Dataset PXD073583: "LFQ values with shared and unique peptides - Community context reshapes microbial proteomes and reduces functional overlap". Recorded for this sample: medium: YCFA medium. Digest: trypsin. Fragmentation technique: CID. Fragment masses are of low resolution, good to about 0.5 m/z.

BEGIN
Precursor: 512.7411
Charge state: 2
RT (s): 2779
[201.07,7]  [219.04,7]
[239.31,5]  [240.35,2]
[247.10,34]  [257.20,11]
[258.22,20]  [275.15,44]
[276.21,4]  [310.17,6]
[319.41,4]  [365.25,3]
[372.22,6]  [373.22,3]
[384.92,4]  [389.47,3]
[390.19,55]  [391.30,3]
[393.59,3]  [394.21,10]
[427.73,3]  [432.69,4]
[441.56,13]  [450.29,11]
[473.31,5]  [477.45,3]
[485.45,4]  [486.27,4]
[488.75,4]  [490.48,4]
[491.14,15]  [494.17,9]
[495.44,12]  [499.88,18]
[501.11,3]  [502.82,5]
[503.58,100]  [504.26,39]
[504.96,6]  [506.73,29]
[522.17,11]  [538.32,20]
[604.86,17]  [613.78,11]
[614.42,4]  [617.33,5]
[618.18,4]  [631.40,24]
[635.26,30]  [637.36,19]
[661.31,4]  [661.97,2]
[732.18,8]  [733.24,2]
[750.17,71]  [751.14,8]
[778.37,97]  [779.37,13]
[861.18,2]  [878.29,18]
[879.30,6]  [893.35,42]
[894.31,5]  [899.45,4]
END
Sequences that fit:
1. MDFQLDQK, probability 0.99
Modified residues: none; Monoisotopic mass: 1023.4695 Da; Precursor mass error: -1.8 ppm; Matched intensity: 66%; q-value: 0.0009; Organism: Butyrivibrio fibrisolvens; Neutral mass: 1023.468 Da; Residues the ladder does not order: none
Fragment annotation: 219.04 a2 | 247.10 b2 | 257.20 y2-H2O | 258.22 y2-NH3 | 275.15 y2 | 372.22 y3-H2O | 390.19 y3 | 391.30 y3 iso1 | 394.21 b3 | 486.27 y4-NH3 | 494.17 a4 | 503.58 prec-H2O^2 | 522.17 b4 | 617.33 b5-H2O | 631.40 y5 | 635.26 b5 | 750.17 b6 | 751.14 b6 iso1 | 778.37 y6 | 779.37 y6 iso1 | 878.29 b7 | 879.30 b7 iso1 | 893.35 y7 | 894.31 y7 iso1